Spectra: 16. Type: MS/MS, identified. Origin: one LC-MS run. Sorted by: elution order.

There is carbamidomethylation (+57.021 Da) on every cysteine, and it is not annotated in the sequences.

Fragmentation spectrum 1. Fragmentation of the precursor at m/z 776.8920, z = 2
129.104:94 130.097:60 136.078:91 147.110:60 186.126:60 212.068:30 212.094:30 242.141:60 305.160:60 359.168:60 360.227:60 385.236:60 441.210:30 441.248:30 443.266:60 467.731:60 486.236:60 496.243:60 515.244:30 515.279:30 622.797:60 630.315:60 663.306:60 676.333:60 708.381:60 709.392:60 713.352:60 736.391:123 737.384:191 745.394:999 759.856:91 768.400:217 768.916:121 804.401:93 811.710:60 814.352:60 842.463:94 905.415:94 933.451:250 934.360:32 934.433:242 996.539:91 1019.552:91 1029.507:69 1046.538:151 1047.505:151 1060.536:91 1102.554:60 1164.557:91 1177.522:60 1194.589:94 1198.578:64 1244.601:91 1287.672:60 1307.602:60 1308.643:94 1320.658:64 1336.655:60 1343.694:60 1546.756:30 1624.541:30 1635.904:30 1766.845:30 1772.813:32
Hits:
  QVREYQELM(ox)NVK (prob. 0.99)
Molecular formula: C66H109N19O22S; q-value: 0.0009
Labelled peaks: b7 = 933.45; b8 = 1046.54; y1-H2O = 129.10; y10-NH3 = 1308.64; b6 = 804.40; imm. Y = 136.08; b8-NH3 = 1029.51; y1 = 147.11; y3 = 360.23; y4-CH4SO = 443.27; b4-NH3 = 496.24; b5 = 676.33; b10 = 1307.60; b8-NH3++ = 515.24

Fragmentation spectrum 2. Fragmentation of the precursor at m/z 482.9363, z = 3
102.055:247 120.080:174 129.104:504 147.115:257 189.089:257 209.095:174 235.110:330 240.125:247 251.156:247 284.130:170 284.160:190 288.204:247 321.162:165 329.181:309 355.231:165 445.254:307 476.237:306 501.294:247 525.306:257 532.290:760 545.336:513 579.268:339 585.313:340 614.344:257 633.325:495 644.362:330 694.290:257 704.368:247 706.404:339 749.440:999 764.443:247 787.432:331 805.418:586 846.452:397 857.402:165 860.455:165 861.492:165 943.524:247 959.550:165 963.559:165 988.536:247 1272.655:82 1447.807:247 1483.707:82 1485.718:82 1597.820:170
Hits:
  LQSLTVTATSQAAR (prob. 0.99)
Molecular formula: C60H107N19O22; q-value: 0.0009
Labelled peaks: y5 = 532.29; y8 = 805.42; y6 = 633.33; b3 = 329.18; y4 = 445.25; b5-H2O = 525.31; y7 = 704.37; b13 = 1272.66

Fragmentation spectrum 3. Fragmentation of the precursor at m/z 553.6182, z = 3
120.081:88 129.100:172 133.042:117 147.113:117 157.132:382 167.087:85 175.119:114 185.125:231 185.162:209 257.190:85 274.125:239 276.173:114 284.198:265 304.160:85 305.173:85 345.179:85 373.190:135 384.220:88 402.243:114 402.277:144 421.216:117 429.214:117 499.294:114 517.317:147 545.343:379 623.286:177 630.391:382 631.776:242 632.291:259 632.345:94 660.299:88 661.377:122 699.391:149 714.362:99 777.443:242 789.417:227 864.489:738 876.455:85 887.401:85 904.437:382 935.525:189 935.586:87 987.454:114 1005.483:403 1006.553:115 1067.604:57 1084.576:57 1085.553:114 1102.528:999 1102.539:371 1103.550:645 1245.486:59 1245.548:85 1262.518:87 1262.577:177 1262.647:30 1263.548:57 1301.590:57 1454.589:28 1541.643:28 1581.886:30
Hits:
  AIVICPTDEDLKER (prob. 0.99)
Molecular formula: C70H119N19O25S; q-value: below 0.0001
Labelled peaks: y8 = 1005.48; a2 = 157.13; y7 = 904.44; y4 = 545.34; y9 = 1102.54; b3 = 284.20; y10++ = 631.78; b2 = 185.13; y6 = 789.42; y10 = 1262.58; y10-NH3++ = 623.29; int VIC = 373.19; imm. C(cam) = 133.04; y1 = 175.12; y2 = 304.16; y7-NH3 = 887.40; y10-NH3 = 1245.55

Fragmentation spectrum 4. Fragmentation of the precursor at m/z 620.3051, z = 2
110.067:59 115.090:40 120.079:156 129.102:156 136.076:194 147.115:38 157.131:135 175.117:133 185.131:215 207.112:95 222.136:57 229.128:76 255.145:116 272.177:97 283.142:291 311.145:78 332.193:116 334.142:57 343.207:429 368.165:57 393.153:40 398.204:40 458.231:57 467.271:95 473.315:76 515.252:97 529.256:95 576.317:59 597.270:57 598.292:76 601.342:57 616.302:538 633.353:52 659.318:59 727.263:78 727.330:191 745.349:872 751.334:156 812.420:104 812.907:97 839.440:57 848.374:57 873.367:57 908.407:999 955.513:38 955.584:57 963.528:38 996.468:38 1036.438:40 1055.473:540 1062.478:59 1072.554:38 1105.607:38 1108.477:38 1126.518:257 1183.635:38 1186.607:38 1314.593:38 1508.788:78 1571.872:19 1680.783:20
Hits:
  LAFYETGDAPR (prob. 0.99)
Molecular formula: C56H82N14O18; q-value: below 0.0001
Labelled peaks: y8 = 908.41; y7 = 745.35; y9 = 1055.47; y6 = 616.30; y3 = 343.21; y10 = 1126.52; b2 = 185.13; imm. Y = 136.08; y7-H2O = 727.33; imm. F = 120.08; a2 = 157.13; y1 = 175.12; y2-NH3 = 255.15; b3 = 332.19; y2 = 272.18; y5 = 515.25; y6-H2O = 598.29; y4 = 458.23

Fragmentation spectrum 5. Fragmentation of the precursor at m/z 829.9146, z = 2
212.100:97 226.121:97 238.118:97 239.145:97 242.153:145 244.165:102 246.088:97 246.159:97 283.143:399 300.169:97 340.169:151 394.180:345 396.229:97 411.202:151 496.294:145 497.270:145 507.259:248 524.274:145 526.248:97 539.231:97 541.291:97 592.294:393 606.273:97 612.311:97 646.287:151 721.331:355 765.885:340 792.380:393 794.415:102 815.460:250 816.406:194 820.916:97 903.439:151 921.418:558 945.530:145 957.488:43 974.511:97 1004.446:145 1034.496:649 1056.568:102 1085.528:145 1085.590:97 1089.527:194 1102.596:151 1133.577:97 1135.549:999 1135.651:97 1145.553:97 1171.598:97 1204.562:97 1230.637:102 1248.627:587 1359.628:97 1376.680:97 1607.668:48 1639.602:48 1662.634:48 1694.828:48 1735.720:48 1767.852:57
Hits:
  AGPGQLTLEAESDSGVK (prob. 0.99)
Molecular formula: C69H115N19O28; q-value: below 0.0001
Labelled peaks: y11 = 1135.55; y10 = 1034.50; y12 = 1248.63; y9 = 921.42; b4 = 283.14; y6 = 592.29; y8 = 792.38; y7 = 721.33; y15++ = 765.89; b6-NH3 = 507.26; b5 = 411.20; int PGQLT = 497.27; b6 = 524.27; y12-H2O = 1230.64; b3 = 226.12; precursor-H2O++ = 820.92; y13 = 1376.68

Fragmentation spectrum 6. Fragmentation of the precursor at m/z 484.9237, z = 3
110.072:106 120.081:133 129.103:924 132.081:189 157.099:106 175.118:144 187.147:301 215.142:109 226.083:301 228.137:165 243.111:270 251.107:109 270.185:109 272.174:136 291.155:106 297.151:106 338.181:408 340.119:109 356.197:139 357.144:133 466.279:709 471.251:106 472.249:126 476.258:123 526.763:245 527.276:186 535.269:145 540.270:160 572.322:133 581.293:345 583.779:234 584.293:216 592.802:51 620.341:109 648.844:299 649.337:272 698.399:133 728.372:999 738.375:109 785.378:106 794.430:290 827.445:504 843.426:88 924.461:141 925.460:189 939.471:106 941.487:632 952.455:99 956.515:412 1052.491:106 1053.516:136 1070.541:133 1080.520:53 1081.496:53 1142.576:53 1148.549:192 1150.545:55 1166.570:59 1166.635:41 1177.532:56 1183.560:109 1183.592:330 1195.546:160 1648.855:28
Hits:
  GVINQNVFDKYR (prob. 0.99)
Molecular formula: C65H101N19O19; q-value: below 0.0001
Labelled peaks: y5 = 728.37; a2 = 129.10; y3 = 466.28; y7 = 941.49; y6 = 827.45; y2 = 338.18; y4 = 581.29; y9 = 1183.59; y10++ = 648.84; int NQ = 243.11; y8-NH3++ = 526.76; y9-NH3++ = 583.78; int IN = 228.14; y8++ = 535.27; y1 = 175.12; y7-NH3 = 924.46; int INQ = 356.20; imm. F = 120.08; b3 = 270.19; b2 = 157.10; y4++ = 291.16; y7++ = 471.25; y9-NH3 = 1166.57

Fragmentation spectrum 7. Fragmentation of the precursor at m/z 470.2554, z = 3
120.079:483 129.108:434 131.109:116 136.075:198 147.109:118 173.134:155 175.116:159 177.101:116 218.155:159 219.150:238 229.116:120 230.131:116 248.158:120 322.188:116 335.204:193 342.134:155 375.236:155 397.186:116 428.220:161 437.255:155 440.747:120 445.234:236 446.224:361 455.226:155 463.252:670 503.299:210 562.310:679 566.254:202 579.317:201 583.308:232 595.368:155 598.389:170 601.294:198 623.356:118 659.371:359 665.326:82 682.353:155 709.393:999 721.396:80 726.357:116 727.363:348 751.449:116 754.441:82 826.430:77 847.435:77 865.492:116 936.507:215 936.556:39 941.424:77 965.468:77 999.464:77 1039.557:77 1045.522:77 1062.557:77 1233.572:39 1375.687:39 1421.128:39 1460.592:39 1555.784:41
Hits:
  GTNSIAGVFVQSTK (prob. 0.99)
Molecular formula: C61H101N17O21; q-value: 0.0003
Labelled peaks: y6 = 709.39; y5 = 562.31; y4 = 463.25; imm. F = 120.08; y4-NH3 = 446.22; y4-H2O = 445.23; y9 = 936.51; b7 = 601.29; b4-H2O = 342.13; b5-H2O = 455.23; b8-H2O = 682.35; y2 = 248.16; y8 = 865.49; b9 = 847.44

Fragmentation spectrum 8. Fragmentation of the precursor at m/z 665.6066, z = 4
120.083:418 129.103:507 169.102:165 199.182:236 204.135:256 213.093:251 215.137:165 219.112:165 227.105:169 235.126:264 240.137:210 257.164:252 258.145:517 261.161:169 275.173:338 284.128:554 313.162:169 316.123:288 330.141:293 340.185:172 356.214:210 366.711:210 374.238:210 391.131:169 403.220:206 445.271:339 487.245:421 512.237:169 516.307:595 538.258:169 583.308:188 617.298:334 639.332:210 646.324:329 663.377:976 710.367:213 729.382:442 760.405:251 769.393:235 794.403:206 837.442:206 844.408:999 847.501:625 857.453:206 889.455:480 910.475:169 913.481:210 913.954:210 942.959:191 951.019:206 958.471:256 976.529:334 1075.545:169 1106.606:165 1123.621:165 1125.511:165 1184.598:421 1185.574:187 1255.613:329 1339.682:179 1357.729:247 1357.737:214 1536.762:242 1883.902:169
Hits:
  KKM(ox)NELGEEVKPHFEAIFAAVQK (prob. 0.99)
Molecular formula: C120H191N31O35S; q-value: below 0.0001
Labelled peaks: y6 = 663.38; y8 = 847.50; y5 = 516.31; y2-NH3 = 258.15; b2++ = 129.10; b21-NH3++ = 1184.60; imm. F = 120.08; y4 = 445.27; y2 = 275.17; y9 = 976.53; b6 = 760.41; y12 = 1357.73; b13 = 1536.76; y3 = 374.24; y16-NH3++ = 913.48; b9++ = 538.26; b16 = 1883.90; y10-NH3 = 1106.61; y10 = 1123.62

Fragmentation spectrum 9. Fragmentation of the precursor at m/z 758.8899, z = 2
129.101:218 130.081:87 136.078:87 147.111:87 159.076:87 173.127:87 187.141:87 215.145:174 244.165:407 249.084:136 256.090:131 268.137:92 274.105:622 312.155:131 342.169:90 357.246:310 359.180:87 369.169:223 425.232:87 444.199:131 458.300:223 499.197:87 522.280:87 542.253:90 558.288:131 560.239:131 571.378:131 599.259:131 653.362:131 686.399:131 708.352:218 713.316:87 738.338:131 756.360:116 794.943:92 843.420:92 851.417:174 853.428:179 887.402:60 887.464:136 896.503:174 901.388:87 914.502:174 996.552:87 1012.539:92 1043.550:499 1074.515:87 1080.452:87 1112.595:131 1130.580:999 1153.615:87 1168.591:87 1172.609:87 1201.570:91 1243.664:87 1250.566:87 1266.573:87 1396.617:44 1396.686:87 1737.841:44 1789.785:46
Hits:
  GDTLSEEVDLTLPK (prob. 0.99)
Molecular formula: C65H109N15O26; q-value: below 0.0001
Labelled peaks: y10 = 1130.58; b3 = 274.11; y9 = 1043.55; y2 = 244.17; y3 = 357.25; b4-H2O = 369.17; y4 = 458.30; y1-H2O = 129.10; y8-H2O = 896.50; y8 = 914.50; b3-H2O = 256.09; y5 = 571.38; y6 = 686.40; y10-H2O = 1112.60; y1 = 147.11; y9++ = 522.28; y11 = 1243.66

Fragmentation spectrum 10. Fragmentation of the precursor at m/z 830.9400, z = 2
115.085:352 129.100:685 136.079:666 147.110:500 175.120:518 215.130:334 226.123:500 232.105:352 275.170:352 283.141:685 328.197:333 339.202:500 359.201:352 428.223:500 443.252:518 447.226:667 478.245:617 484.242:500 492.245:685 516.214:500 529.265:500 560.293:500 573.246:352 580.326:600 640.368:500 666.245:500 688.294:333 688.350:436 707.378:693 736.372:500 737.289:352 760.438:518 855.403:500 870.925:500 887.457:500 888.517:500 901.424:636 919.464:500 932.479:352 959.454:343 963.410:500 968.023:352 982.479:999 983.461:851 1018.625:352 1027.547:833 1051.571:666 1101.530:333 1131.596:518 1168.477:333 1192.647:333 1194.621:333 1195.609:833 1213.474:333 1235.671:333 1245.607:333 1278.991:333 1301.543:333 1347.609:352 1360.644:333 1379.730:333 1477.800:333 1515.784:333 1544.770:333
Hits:
  LAGPQLVQM(ox)FIGDGAK (prob. 0.90)
Molecular formula: C74H121N19O22S; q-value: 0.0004
Labelled peaks: y9 = 982.48; y7 = 707.38; y5 = 447.23; b4 = 339.20; y6 = 560.29; y3 = 275.17; y11 = 1194.62; b14-CH4SO = 1379.73

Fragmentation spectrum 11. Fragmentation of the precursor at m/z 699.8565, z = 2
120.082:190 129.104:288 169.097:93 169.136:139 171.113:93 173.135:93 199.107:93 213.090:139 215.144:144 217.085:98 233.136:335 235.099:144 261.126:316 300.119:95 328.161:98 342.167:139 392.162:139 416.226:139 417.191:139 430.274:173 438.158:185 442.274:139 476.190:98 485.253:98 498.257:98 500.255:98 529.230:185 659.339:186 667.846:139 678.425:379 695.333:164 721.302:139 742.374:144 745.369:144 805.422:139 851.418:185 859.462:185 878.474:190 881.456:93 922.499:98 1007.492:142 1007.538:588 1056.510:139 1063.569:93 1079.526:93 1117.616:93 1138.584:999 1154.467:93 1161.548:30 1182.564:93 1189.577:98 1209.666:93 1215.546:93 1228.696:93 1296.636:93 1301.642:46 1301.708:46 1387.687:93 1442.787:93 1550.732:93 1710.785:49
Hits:
  M(ox)LMEAELASFLK (prob. 0.90)
Molecular formula: C62H103N13O19S2; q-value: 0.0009
Labelled peaks: y10 = 1138.58; y9 = 1007.54; y6 = 678.43; a2 = 233.14; b2 = 261.13; y1-H2O = 129.10; imm. F = 120.08; b3 = 392.16; b6 = 721.30

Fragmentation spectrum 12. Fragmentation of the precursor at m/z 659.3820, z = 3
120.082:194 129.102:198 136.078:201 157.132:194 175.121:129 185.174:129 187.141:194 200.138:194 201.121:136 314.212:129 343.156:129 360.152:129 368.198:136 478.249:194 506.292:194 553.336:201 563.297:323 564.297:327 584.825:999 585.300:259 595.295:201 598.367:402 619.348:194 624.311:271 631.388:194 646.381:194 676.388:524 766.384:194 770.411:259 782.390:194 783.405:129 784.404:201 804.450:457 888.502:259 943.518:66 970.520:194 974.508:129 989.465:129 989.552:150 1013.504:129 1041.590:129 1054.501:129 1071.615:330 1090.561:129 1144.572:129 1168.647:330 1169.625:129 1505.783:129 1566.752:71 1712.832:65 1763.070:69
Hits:
  AVISNIPLPPGLQGYALPR (prob. 0.90)
Molecular formula: C92H150N24O24; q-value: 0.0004
Labelled peaks: y11++ = 584.83; y6 = 676.39; y7 = 804.45; b6 = 598.37; y10 = 1071.62; y11 = 1168.65; imm. Y = 136.08; y1 = 175.12

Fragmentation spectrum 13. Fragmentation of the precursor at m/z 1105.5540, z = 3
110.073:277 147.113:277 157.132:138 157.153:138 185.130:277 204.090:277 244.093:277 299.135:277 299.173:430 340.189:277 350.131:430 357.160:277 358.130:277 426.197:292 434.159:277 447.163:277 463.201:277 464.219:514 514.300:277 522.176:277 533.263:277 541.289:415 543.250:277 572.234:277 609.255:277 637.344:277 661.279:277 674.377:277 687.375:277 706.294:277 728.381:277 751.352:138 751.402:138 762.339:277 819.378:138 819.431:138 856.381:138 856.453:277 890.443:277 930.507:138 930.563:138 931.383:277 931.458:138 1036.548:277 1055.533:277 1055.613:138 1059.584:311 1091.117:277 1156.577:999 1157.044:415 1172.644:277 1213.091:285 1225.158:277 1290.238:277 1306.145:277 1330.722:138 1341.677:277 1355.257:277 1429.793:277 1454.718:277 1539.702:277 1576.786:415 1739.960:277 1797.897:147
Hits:
  AILGGEYDALPEQAFYM(ox)VGTIEEVVQKAEK (prob. 0.90)
Molecular formula: C149H232N34O49S; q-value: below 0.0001; Organism: Cyprinus carpio
Labelled peaks: y20++ = 1156.58; b6 = 541.29; y9 = 1059.58; int PEQA = 426.20; y1 = 147.11; b2 = 185.13; int GGE = 244.09; int LPE = 340.19; y11++ = 637.34; b9 = 890.44; y10 = 1172.64; y23++ = 1306.15; y13 = 1429.79; a2 = 157.13; b8 = 819.38; y12 = 1330.72

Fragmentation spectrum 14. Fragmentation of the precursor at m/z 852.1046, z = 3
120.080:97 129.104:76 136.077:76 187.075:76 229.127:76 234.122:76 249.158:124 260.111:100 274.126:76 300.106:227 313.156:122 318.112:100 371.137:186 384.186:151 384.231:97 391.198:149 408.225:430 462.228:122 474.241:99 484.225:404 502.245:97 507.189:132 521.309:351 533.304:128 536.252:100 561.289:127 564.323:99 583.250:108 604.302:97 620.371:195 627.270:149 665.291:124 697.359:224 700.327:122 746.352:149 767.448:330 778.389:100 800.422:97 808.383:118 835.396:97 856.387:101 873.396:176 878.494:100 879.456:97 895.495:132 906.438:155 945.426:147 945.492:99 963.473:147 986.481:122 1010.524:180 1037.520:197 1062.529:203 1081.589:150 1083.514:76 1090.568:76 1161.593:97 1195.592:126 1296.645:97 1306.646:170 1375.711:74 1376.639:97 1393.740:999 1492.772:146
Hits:
  EGMALYLQGVVPTNADQFVINFK (prob. 0.99)
Molecular formula: C117H180N28O34S; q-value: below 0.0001; Organism: Cyprinus carpio
Labelled peaks: y3 = 408.23; b5-H2O = 484.23; y4 = 521.31; y6 = 767.45; b3-H2O = 300.11; y12++ = 697.36; b10 = 1062.53; y5 = 620.37; b4-H2O = 371.14; y8 = 1010.52; b8 = 906.44; int PTNA = 384.19; y9 = 1081.59; y3-NH3 = 391.20; int PTNADQ = 627.27; b9 = 963.47; y13 = 1492.77; y7 = 895.50; y10 = 1195.59; b6 = 665.29; b7 = 778.39; y7-NH3 = 878.49; b3 = 318.11; y17++ = 945.49; y11 = 1296.65; imm. F = 120.08; y6++ = 384.23; b11 = 1161.59; imm. Y = 136.08; y12-H2O = 1375.71

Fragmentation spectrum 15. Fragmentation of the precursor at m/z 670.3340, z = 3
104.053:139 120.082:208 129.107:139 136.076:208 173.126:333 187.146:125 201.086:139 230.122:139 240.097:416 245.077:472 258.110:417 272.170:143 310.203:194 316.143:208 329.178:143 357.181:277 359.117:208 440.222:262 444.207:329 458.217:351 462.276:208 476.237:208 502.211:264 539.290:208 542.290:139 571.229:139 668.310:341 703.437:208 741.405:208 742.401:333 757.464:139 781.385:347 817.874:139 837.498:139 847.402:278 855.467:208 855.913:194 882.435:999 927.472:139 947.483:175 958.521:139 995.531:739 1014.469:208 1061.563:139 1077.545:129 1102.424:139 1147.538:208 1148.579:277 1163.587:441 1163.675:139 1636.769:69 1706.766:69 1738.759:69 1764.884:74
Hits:
  (ac)-ASGVTVDENVLTIFNEMK (prob. 0.90)
Molecular formula: C87H141N21O31S; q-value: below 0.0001
Labelled peaks: y7 = 882.44; y8 = 995.53; int DE = 245.08; b3 = 258.11; b3-H2O = 240.10; b5 = 458.22; y6 = 781.39; y5 = 668.31; b4 = 357.18; b5-H2O = 440.22; b6-H2O = 539.29; imm. F = 120.08; int DEN = 359.12; b10 = 1014.47; a4 = 329.18; imm. M = 104.05; b2 = 201.09; y9-NH3 = 1077.55

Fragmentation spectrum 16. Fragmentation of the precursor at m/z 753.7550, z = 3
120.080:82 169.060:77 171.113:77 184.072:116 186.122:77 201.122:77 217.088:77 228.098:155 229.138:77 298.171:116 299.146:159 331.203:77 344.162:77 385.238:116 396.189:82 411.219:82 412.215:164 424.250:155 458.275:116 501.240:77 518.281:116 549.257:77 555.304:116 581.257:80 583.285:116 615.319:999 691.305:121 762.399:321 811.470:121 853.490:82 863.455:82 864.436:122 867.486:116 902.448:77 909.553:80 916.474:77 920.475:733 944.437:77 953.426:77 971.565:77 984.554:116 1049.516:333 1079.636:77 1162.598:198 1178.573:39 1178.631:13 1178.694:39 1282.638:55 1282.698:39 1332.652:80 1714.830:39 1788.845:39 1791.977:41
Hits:
  STGIALSIAIGLLEGTFPNTGAR (prob. 0.90)
Molecular formula: C100H167N27O32; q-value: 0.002
Labelled peaks: y6 = 615.32; y9 = 920.48; y10 = 1049.52; y7 = 762.40; y11 = 1162.60; b5-H2O = 412.22; b3-H2O = 228.10; y5 = 518.28; imm. F = 120.08; y8 = 863.46; b10-H2O = 909.55; int GI = 171.11; int NTGA = 344.16; y5-NH3 = 501.24; y9-H2O = 902.45; b12-H2O = 1079.64

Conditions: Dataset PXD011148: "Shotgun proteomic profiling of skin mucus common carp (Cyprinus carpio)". Material from Cyprinus carpio was analysed. The study examines how common carp skin mucus proteins change after exposure to the ciliate parasite Ichthyophthirius multifiliis. Fish were exposed by cohabitation with naturally infected gourami, and their skin mucus was sampled at 1 and 9 days post-exposure, alongside non-exposed controls (3 fish per group). Mucus solubilized in urea/thiourea/CHAPS lysis buffer, sonicated; 1D SDS-PAGE, silver staining, in-gel trypsin digestion; nano-LC on a 25 cm PepMap C18 column, TripleTOF 5600+ with IDA library runs and SWATH quantification. Sample conditions: material: skin mucus; treatment: Ichthyophthirius multifiliis exposure by cohabitation; time: 9 days post-exposure; group: exposed 9 days. The enzyme used for digestion was trypsin. Acquisition was done on TripleTOF 5600.